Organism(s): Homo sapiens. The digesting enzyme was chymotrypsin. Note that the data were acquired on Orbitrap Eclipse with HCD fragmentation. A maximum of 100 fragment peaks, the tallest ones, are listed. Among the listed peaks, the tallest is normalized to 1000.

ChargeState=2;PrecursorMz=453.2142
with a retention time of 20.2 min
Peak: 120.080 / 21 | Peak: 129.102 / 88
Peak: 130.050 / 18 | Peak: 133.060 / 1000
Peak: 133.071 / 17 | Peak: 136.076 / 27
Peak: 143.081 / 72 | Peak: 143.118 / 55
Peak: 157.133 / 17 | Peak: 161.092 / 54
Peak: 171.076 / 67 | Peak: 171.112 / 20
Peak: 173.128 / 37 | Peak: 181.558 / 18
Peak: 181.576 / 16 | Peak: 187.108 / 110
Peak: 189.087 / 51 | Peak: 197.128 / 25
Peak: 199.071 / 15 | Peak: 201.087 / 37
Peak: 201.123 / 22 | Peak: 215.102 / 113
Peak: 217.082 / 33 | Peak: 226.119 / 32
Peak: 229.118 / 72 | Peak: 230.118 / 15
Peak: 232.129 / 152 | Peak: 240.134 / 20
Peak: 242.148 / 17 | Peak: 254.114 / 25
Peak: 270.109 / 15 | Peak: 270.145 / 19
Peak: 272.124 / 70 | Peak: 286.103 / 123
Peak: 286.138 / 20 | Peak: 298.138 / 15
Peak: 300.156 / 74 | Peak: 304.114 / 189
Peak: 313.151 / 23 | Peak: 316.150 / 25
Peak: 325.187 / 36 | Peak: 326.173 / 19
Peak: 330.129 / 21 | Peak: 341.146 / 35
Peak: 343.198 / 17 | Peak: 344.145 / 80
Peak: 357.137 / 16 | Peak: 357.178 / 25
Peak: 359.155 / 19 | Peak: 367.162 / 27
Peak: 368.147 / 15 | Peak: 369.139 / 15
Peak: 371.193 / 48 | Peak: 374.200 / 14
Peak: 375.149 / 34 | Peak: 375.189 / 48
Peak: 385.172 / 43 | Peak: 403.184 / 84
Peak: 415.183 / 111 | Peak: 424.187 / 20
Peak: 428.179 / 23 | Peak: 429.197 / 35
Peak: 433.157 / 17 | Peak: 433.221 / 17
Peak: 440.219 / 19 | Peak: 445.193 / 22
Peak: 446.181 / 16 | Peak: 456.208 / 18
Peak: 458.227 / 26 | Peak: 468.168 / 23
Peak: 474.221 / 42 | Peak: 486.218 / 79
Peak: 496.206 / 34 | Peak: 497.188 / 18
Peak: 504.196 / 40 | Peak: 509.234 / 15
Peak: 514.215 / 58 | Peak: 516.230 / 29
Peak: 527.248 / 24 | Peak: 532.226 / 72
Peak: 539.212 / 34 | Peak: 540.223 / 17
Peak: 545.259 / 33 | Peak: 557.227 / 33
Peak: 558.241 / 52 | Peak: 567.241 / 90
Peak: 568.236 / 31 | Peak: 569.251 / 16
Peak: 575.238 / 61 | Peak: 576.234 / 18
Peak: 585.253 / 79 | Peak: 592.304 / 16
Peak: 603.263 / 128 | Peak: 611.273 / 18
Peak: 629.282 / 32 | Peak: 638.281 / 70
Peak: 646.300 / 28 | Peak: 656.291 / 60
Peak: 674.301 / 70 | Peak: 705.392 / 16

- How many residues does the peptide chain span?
  It contains 9 residues.

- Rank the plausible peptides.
  STDVEAAVN (prob. 99%)

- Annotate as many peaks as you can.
  y1: 133.060
b3: 304.114
y2: 232.129
b6: 603.263
b3-H2O: 286.103
y2-NH3: 215.102
internal DVEA: 415.183
b4: 403.184
internal DVE: 344.145
b6-H2O: 585.253
y5-NH3: 486.218
internal VEA: 300.156
internal AA: 143.081
internal VE: 229.118
b5: 532.226
internal EAA: 272.124
b7: 674.301
b2-H2O: 171.076
b7-H2O: 656.291
b5-H2O: 514.215
internal AV-CO: 143.118
a2: 161.092
b2: 189.087
a4: 375.189
internal VEAA: 371.193
b4-H2O: 385.172
internal EA: 201.087
internal TD: 217.082
a7: 646.300
internal TDV: 316.150
y4-NH3: 357.178
internal EAA-H2O: 254.114
internal VE-CO: 201.123
internal TDVE: 445.193
y3-NH3: 286.138
internal AV: 171.112
internal AAV: 242.148
internal TDV-H2O: 298.138
internal TD-H2O: 199.071
y4: 374.200

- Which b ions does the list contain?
  b2, b3, b4, b5, b6 and b7.

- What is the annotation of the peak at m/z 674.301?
  m/z 674.301 = b7; the first 7 residues (STDVEAA), charge 1+.

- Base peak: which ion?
  The ion at m/z 133.060 is y1, corresponding to the last residue (N), charge 1+.

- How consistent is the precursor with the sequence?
  m/z calculated: 453.2142. Resulting error: +0.1 ppm.